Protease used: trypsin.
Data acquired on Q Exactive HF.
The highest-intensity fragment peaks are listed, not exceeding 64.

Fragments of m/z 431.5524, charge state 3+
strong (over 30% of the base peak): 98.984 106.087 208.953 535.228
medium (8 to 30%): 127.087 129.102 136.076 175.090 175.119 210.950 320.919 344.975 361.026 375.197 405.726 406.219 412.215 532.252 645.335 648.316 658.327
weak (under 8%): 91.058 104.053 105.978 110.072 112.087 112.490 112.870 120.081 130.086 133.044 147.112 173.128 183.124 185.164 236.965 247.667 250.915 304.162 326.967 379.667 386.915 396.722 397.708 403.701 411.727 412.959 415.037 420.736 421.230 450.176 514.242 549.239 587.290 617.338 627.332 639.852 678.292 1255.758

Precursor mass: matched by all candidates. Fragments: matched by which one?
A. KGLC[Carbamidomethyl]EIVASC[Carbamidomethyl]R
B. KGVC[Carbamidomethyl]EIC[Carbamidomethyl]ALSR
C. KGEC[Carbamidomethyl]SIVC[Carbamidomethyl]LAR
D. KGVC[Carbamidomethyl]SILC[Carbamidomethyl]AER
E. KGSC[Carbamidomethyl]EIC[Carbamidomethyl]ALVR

Chosen: D (KGVC[Carbamidomethyl]SILC[Carbamidomethyl]AER). Number of matched b and y ions: 1 for A, 1 for B, 1 for C, 7 for D and 1 for E.

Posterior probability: 99%
Fragment matches: {"112.087": "immonium R-17", "133.044": "immonium C(cam)", "175.119": "y1", "304.162": "y2", "375.197": "y3", "514.242": "b5-18", "532.252": "b5", "535.228": "y4", "627.332": "b6-18", "645.335": "b6", "648.316": "y5"}